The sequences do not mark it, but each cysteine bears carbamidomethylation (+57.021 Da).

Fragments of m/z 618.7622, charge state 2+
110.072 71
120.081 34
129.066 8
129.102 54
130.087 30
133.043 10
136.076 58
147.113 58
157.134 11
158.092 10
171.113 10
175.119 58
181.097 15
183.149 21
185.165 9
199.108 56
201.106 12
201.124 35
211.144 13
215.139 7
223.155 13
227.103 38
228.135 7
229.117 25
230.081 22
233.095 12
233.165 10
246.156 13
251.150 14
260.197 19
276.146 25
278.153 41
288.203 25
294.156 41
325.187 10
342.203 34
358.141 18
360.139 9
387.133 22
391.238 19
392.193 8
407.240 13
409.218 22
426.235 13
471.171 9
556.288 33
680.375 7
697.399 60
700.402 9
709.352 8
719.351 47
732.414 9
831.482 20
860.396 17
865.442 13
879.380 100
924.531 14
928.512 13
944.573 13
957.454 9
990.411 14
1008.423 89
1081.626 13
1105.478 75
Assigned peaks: 175.12 = y1 +R | 246.16 = y2 +A | 409.22 = y3 +Y | 556.29 = y4 +F | 719.35 = y5 +Y | 879.38 = y6 +C | 1008.42 = y7 +E | 1105.48 = y8 +P | 358.14 = b3 +MPE | 158.09 = y1-NH3 | 392.19 = y3-NH3 | 990.41 = y7-H2O | 201.11 = a2 | 387.13 = int. PEC | 471.17 = int. CYF | 120.08 = immonium F | 133.04 = immonium C(cam) | 136.08 = immonium Y
Proposed peptide: MPECYFYAR
Reliability: 99%
PTMs: only the fixed ones; Calculated monoisotopic mass: 1235.5104 Da; Error: -0.4 ppm; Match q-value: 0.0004; Observed mass: 1235.510 Da

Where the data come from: Species in the dataset: Spodoptera frugiperda and Trichoplusia ni. Sample details: strain: Sf21; material: cells; extract: tryptic peptides, high pH reversed-phase prefractionated; method: MaxQuant Andromeda peak list, HCD FTMS. Protein digestion was performed with trypsin. Note that fragments of known charge are reported as if singly charged.